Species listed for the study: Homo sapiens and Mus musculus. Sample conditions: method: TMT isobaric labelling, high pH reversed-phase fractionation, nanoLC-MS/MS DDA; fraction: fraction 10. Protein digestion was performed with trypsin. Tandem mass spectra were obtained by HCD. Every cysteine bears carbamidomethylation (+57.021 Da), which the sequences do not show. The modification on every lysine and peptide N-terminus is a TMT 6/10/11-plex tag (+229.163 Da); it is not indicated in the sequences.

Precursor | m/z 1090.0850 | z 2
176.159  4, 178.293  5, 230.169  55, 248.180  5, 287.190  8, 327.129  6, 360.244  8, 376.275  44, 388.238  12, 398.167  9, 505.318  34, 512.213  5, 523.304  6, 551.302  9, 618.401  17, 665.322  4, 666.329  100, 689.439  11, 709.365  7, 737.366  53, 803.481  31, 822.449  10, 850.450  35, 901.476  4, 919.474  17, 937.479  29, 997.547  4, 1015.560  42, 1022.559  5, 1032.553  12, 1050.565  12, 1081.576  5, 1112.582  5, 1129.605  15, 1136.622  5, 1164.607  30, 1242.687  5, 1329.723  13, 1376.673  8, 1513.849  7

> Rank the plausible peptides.
GTYDAISLNPDNAIEK - confident, 99%

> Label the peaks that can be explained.
  230.169 whole tag
  287.190 b1
  327.129 int NPD
  360.244 a2
  376.275 y1
  388.238 b2
  398.167 int PDNA
  505.318 y2
  523.304 a3
  551.302 b3
  618.401 y3
  666.329 b4
  689.439 y4
  737.366 b5
  803.481 y5
  822.449 a6
  850.450 b6
  901.476 y6-NH3
  919.474 b7-H2O
  937.479 b7
  997.547 y7-H2O
  1015.560 y7
  1032.553 b8-H2O
  1050.565 b8
  1081.576 p-NH3²⁺
  1112.582 y8-NH3
  1129.605 y8
  1164.607 b9
  1242.687 y9
  1329.723 y10
  1513.849 y12

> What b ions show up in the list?
b1, b2, b3, b4, b5, b6, b7, b8 and b9.

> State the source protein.
EEF1A lysine methyltransferase 2 (Eef1akmt2, Q9D853, Mus musculus), residues 154 to 169.

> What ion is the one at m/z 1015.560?
m/z 1015.560 is identified as y7, representing the last 7 residues (PDNAIEK), charge 1+.

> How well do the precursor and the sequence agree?
The calculated m/z comes out at 1090.0860, for an error of -0.9 ppm.